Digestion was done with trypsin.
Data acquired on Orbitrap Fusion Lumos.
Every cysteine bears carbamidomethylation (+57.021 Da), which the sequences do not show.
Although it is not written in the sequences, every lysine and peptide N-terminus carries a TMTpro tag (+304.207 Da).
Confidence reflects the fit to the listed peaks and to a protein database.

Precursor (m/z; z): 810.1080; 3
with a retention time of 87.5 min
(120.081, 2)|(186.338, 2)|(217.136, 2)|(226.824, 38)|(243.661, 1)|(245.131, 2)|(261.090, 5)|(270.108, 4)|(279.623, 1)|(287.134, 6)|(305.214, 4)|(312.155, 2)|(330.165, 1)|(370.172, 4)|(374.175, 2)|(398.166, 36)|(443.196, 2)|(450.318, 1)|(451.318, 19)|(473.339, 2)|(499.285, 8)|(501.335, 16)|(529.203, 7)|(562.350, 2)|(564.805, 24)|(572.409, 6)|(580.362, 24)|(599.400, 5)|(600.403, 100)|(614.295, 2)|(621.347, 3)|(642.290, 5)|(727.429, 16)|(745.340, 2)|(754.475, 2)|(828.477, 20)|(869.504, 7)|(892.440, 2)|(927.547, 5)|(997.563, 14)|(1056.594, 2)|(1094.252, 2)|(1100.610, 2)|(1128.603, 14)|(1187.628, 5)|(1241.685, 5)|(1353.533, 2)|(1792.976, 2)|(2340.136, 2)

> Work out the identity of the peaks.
[(600.403, "b3"), (398.166, "int PGDQ"), (580.362, "y2"), (828.477, "y4"), (451.318, "y1"), (727.429, "y3"), (501.335, "b2"), (997.563, "b7"), (1128.603, "b8"), (869.504, "b6"), (529.203, "int PGDQM"), (572.409, "a3"), (927.547, "y5"), (1241.685, "b9"), (261.090, "int ME"), (1187.628, "y7"), (642.290, "int PGDQMI"), (305.214, "intact tag"), (270.108, "int PGD"), (562.350, "y2-H2O"), (245.131, "int MI"), (217.136, "int MI-CO"), (1056.594, "y6"), (754.475, "b5"), (120.081, "immonium F"), (1100.610, "a8"), (374.175, "int IME"), (312.155, "int EVT-H2O"), (473.339, "a2"), (330.165, "int EVT")]

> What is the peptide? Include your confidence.
PVVPGDQMIMEVTFEK
Chance of being right: 99%

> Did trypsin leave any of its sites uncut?
Missed sites: 0.

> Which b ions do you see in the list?
b2, b3, b5, b6, b7, b8 and b9.